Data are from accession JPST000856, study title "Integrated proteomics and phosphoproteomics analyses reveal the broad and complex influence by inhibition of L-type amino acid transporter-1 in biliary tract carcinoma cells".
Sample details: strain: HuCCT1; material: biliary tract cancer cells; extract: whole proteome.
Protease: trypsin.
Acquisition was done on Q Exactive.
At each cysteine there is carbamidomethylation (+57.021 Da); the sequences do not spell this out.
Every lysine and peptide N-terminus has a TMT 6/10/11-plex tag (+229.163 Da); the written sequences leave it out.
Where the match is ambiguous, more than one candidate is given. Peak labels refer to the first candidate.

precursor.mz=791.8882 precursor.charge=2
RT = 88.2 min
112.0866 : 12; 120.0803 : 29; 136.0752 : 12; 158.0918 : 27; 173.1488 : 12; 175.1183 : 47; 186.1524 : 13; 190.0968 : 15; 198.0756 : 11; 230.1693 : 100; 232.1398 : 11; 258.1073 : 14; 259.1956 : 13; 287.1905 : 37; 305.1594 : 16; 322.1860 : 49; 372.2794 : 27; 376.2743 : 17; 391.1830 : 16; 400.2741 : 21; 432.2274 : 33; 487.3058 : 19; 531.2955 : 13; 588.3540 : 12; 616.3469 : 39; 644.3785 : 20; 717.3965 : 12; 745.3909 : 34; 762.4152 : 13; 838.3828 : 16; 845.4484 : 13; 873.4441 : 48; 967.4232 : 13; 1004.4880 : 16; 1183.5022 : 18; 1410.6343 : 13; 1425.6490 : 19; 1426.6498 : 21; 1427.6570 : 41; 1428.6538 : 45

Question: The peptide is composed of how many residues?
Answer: The peptide has 11 residues.

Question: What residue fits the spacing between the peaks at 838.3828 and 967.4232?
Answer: Difference 129.0404, in line with glutamate (E) (residue mass 129.0426).

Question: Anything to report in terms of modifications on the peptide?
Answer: Yes, report deamidation on Q4.

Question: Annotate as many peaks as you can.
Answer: {"imm R-NH3": 112.0866, "imm F": 120.0803, "y1-NH3": 158.0918, "y1": 175.1183, "tag ion": 230.1693, "int. EQ": 258.1073, "a1": 259.1956, "b1": 287.1905, "y2-NH3": 305.1594, "y2": 322.1860, "a2": 372.2794, "b2": 400.2741, "b3": 487.3058, "a4": 588.3540, "b4": 616.3469, "a5": 717.3965, "b5": 745.3909, "y6": 838.3828, "a6": 845.4484, "b6": 873.4441, "y7": 967.4232, "b7": 1004.4880, "y9": 1183.5022}

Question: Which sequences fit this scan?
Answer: GISQ[+0.9840]EQMQEFR
Probability: 0.99
Could also be: none

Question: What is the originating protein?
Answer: Alpha-actinin-4 (ACTN4, O43707), residues 761 to 771.

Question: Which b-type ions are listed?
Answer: b1, b2, b3, b4, b5, b6 and b7.

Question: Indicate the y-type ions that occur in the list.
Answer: y1, y2, y6, y7 and y9.